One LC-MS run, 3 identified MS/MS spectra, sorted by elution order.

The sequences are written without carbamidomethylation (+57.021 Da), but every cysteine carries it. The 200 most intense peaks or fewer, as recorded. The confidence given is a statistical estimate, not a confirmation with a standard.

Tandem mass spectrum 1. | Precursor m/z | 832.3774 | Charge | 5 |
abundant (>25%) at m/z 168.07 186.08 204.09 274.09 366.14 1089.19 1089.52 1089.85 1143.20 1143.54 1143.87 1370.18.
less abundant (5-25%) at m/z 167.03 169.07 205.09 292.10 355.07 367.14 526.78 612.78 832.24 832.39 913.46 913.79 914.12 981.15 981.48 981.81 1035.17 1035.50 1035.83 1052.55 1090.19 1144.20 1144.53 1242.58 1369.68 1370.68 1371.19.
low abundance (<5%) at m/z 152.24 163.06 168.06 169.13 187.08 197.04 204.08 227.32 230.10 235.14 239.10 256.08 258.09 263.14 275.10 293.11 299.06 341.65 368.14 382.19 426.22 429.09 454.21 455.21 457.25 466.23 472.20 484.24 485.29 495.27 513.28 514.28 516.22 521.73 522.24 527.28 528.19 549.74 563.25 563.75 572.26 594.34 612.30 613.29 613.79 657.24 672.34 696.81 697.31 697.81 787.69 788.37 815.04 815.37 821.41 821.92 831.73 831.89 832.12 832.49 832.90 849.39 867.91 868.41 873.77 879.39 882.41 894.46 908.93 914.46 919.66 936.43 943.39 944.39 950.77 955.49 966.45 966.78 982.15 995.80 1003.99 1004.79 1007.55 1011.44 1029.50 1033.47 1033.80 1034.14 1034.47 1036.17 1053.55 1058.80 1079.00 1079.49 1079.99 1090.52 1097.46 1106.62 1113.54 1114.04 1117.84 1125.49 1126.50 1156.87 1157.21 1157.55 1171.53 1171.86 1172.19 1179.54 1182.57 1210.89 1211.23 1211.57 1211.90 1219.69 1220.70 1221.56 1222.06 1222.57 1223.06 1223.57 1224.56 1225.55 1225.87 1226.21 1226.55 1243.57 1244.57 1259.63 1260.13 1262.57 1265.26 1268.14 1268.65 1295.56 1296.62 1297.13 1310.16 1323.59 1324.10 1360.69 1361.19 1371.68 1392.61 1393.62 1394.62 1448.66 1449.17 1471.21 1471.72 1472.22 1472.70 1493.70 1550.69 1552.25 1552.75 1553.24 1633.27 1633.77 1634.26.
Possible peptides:
- VYIHPFHLVIHNESTCEQLAK carrying about 1623 Da of N-glycan of unsettled composition (confidence 90%)
Peaks accounted for:
m/z 821.41: y14(2+)
m/z 263.14: b2
m/z 513.28: b4
m/z 894.46: b7
m/z 1007.55: b8
m/z 1106.62: b9
m/z 1219.69: b10
m/z 495.27: b4-H2O
m/z 485.29: a4
m/z 168.07: HexNAc-2H2O oxonium
m/z 186.08: HexNAc-H2O oxonium
m/z 204.09: HexNAc oxonium
m/z 366.14: HexHexNAc oxonium
m/z 528.19: Hex2HexNAc oxonium
m/z 913.46: Y1(3+)
m/z 981.15: Y2(3+)
m/z 1035.17: Y3(3+)
m/z 1089.19: Y4(3+)
m/z 1143.20: Y5(3+)
m/z 1268.14: Y0(2+)
m/z 1369.68: Y1(2+)
m/z 1471.21: Y2(2+)
m/z 1552.25: Y3(2+)
m/z 1633.27: Y4(2+)
m/z 382.19: int HPF
m/z 594.34: int PFHLV
m/z 169.07: HexNAc-2H2O oxonium+i
m/z 187.08: HexNAc-H2O oxonium+i
m/z 205.09: HexNAc oxonium+i
m/z 367.14: HexHexNAc oxonium+i
m/z 368.14: HexHexNAc oxonium+2i
m/z 514.28: b4+i
m/z 821.92: y14(2+)+i
m/z 913.79: Y1(3+)+i
m/z 914.12: Y1(3+)+2i
m/z 914.46: Y1(3+)+3i
m/z 981.48: Y2(3+)+i
m/z 981.81: Y2(3+)+2i
m/z 982.15: Y2(3+)+3i
m/z 1035.50: Y3(3+)+i
m/z 1035.83: Y3(3+)+2i
m/z 1036.17: Y3(3+)+3i
m/z 1089.52: Y4(3+)+i
m/z 1089.85: Y4(3+)+2i
m/z 1090.19: Y4(3+)+3i
m/z 1143.54: Y5(3+)+i
m/z 1143.87: Y5(3+)+2i
m/z 1144.20: Y5(3+)+3i
m/z 1220.70: b10+i
m/z 1268.65: Y0(2+)+i
m/z 1370.18: Y1(2+)+i
m/z 1370.68: Y1(2+)+2i
m/z 1371.19: Y1(2+)+3i
m/z 1471.72: Y2(2+)+i
m/z 1472.22: Y2(2+)+2i
m/z 1552.75: Y3(2+)+i
m/z 1553.24: Y3(2+)+2i
m/z 1633.77: Y4(2+)+i
m/z 1634.26: Y4(2+)+2i

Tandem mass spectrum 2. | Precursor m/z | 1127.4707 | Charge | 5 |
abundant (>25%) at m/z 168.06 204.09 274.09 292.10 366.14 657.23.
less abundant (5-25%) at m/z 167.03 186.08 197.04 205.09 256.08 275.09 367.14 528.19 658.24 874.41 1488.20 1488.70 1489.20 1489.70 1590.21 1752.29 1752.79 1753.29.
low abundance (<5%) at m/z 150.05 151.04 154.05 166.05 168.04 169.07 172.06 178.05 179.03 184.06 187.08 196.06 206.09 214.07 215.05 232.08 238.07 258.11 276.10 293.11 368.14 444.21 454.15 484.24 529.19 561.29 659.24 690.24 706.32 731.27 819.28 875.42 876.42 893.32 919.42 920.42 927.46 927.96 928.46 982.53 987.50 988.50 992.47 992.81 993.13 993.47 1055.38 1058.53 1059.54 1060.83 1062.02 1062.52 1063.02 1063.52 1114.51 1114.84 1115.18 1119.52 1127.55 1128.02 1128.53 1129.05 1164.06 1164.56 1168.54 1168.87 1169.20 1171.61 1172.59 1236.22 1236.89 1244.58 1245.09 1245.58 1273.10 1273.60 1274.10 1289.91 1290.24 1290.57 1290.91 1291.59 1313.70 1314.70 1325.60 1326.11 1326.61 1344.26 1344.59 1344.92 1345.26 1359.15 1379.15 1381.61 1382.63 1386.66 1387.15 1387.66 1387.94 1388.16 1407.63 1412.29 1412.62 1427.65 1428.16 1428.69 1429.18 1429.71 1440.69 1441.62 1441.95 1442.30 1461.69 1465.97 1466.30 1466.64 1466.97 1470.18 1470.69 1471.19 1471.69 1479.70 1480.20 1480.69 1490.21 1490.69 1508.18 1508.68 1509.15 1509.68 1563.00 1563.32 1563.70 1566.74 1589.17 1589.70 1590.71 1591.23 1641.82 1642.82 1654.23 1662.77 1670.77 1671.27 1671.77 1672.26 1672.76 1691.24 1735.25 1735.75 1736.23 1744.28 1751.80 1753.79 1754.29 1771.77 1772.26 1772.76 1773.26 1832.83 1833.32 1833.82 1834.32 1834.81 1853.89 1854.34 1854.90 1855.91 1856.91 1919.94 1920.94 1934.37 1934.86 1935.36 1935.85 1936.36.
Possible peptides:
- N[Glycan:HexNAc5Hex6NeuAc3]ISDGFDGIPDNVDAALALPAHSYSGR (confidence 90%)
Modifications: an N-glycan of composition HexNAc5Hex6NeuAc3 on N1
Chemical formula: C229H358N42O121
Monoisotopic mass: 5632.3151 Da
Precursor mass error: +0.3 ppm
Backbone bonds with an ion: 6 of 26
Peaks accounted for:
m/z 874.41: y8
m/z 987.50: y9
m/z 1058.53: y10
m/z 1313.70: y13
m/z 1641.82: y16
m/z 1853.89: y18
m/z 927.46: y18(2+)
m/z 1441.62: b14-H2O
m/z 168.06: HexNAc-2H2O oxonium
m/z 186.08: HexNAc-H2O oxonium
m/z 204.09: HexNAc oxonium
m/z 274.09: NeuAc-H2O oxonium
m/z 292.10: NeuAc oxonium
m/z 366.14: HexHexNAc oxonium
m/z 528.19: Hex2HexNAc oxonium
m/z 657.23: HexHexNAcNeuAc oxonium
m/z 992.47: Y1(3+)
m/z 1386.66: Y0(2+)
m/z 1488.20: Y1(2+)
m/z 1670.77: Y3(2+)
m/z 1751.80: Y4(2+)
m/z 1832.83: Y5(2+)
m/z 258.11: int DAA
m/z 169.07: HexNAc-2H2O oxonium+i
m/z 187.08: HexNAc-H2O oxonium+i
m/z 205.09: HexNAc oxonium+i
m/z 206.09: HexNAc oxonium+2i
m/z 275.09: NeuAc-H2O oxonium+i
m/z 276.10: NeuAc-H2O oxonium+2i
m/z 293.11: NeuAc oxonium+i
m/z 367.14: HexHexNAc oxonium+i
m/z 368.14: HexHexNAc oxonium+2i
m/z 529.19: Hex2HexNAc oxonium+i
m/z 658.24: HexHexNAcNeuAc oxonium+i
m/z 659.24: HexHexNAcNeuAc oxonium+2i
m/z 875.42: y8+i
m/z 876.42: y8+2i
m/z 927.96: y18(2+)+i
m/z 928.46: y18(2+)+2i
m/z 988.50: y9+i
m/z 992.81: Y1(3+)+i
m/z 993.13: Y1(3+)+2i
m/z 993.47: Y1(3+)+3i
m/z 1059.54: y10+i
m/z 1314.70: y13+i
m/z 1387.15: Y0(2+)+i
m/z 1387.66: Y0(2+)+2i
m/z 1388.16: Y0(2+)+3i
m/z 1488.70: Y1(2+)+i
m/z 1489.20: Y1(2+)+2i
m/z 1489.70: Y1(2+)+3i
m/z 1642.82: y16+i
m/z 1671.27: Y3(2+)+i
m/z 1671.77: Y3(2+)+2i
m/z 1672.26: Y3(2+)+3i
m/z 1752.29: Y4(2+)+i
m/z 1752.79: Y4(2+)+2i
m/z 1753.29: Y4(2+)+3i
m/z 1833.32: Y5(2+)+i
m/z 1833.82: Y5(2+)+2i
m/z 1834.32: Y5(2+)+3i
m/z 1854.90: y18+i
m/z 1855.91: y18+2i
m/z 1856.91: y18+3i

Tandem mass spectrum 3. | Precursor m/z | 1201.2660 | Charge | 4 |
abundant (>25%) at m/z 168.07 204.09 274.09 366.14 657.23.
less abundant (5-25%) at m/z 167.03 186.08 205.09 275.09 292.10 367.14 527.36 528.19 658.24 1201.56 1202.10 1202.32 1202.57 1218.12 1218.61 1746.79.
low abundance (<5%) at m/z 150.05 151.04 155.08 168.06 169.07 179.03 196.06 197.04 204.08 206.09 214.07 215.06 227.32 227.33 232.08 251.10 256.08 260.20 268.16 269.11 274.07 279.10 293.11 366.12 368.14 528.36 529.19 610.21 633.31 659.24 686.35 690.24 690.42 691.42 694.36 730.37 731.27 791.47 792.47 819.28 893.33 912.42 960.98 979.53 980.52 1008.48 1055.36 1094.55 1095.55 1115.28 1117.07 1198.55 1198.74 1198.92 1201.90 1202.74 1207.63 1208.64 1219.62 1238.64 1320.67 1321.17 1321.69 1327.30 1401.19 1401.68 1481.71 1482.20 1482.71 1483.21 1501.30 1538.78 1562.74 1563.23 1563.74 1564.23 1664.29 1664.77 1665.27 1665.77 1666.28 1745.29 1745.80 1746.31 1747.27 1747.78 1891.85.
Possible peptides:
- AFITN[Glycan:HexNAc5Hex6NeuAc2]FSMIIDGMTYPGIIK (confidence 90%)
Modifications: an N-glycan of composition HexNAc5Hex6NeuAc2 on N5
Chemical formula: C202H321N29O99S2
Monoisotopic mass: 4801.0417 Da
Precursor mass error: -1.4 ppm
Backbone bonds with an ion: 9 of 19
Peaks accounted for:
m/z 260.20: y2
m/z 527.36: y5
m/z 690.42: y6
m/z 791.47: y7
m/z 979.53: y9
m/z 1094.55: y10
m/z 1207.63: y11
m/z 1538.78: y14
m/z 694.36: b6
m/z 912.42: b8
m/z 1008.48: b9-NH3
m/z 168.07: HexNAc-2H2O oxonium
m/z 186.08: HexNAc-H2O oxonium
m/z 204.09: HexNAc oxonium
m/z 274.09: NeuAc-H2O oxonium
m/z 292.10: NeuAc oxonium
m/z 366.14: HexHexNAc oxonium
m/z 528.19: Hex2HexNAc oxonium
m/z 657.23: HexHexNAcNeuAc oxonium
m/z 1218.12: Y1(2+)
m/z 1481.71: Y4(2+)
m/z 1562.74: Y5(2+)
m/z 155.08: int PG
m/z 268.16: int PGI
m/z 169.07: HexNAc-2H2O oxonium+i
m/z 205.09: HexNAc oxonium+i
m/z 206.09: HexNAc oxonium+2i
m/z 275.09: NeuAc-H2O oxonium+i
m/z 293.11: NeuAc oxonium+i
m/z 367.14: HexHexNAc oxonium+i
m/z 368.14: HexHexNAc oxonium+2i
m/z 528.36: y5+i
m/z 529.19: Hex2HexNAc oxonium+i
m/z 658.24: HexHexNAcNeuAc oxonium+i
m/z 659.24: HexHexNAcNeuAc oxonium+2i
m/z 691.42: y6+i
m/z 792.47: y7+i
m/z 980.52: y9+i
m/z 1095.55: y10+i
m/z 1208.64: y11+i
m/z 1218.61: Y1(2+)+i
m/z 1482.20: Y4(2+)+i
m/z 1482.71: Y4(2+)+2i
m/z 1483.21: Y4(2+)+3i
m/z 1563.23: Y5(2+)+i
m/z 1563.74: Y5(2+)+2i
m/z 1564.23: Y5(2+)+3i

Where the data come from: Tissue samples come in paired C and N pieces from nine donors (G2–G10), possibly cancer and adjacent normal tissue. Plasma and RB samples were processed in triplicate with additional pretreatment variants (SMSC, RPR). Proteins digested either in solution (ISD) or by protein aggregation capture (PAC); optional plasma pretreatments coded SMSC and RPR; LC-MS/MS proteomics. Enzyme: trypsin. Ions fragmented via HCD.